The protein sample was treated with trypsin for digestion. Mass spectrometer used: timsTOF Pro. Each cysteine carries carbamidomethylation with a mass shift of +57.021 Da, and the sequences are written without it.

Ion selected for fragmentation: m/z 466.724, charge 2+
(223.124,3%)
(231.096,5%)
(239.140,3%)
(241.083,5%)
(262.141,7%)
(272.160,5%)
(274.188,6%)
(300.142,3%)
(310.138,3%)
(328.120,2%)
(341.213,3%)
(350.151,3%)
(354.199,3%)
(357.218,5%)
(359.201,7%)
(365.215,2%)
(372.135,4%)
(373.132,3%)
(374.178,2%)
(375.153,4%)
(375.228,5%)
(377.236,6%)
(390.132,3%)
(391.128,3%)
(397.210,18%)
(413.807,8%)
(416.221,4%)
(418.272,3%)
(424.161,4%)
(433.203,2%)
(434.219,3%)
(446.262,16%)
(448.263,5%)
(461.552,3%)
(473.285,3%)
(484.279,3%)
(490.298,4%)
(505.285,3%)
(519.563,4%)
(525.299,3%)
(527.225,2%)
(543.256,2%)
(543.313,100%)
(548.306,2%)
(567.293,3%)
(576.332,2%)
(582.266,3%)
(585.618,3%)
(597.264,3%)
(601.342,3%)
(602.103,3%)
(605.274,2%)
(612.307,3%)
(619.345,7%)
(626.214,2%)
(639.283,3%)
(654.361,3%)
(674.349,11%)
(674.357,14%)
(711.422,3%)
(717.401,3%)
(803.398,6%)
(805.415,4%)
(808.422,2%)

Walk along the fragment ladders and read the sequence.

Taking the precursor at m/z 466.724 with its charge of 2+, we get a neutral mass of 931.433 Da.

The y-ion series, read from the C-terminus, with a start of 19.018 (water plus a proton):
y2 262.141: +243.123 = possibly D + K, or R + S (order not shown)
y3 375.228: +113.087 = L/I
y4 446.262: +71.034 = A
y5 543.313: +97.051 = P
y6 674.357: +131.044 = M
y7 803.398: +129.041 = E
Whole peptide (MH+) minus the last y ion: 129.04 = E

That gives EEMPAL[243.123]; these steps do not settle the rest. Leu and Ile weigh the same, so both are written L.

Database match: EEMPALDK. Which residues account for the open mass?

243.123: DK, 243.122 by calculation
The peptide's calculated mass is 931.432 Da.

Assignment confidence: secure, 99%
Marked peaks:
* 543.313 = y5+
* 397.210 = int(PALD)
* 446.262 = y4+
* 674.357 = y6+
* 262.141 = y2+
* 803.398 = y7+
* 241.083 = b2-H2O+
* 357.218 = y3-H2O+
* 375.228 = y3+
* 272.160 = y5++
* 231.096 = a2+
* 390.132 = b3+
* 525.299 = y5-H2O+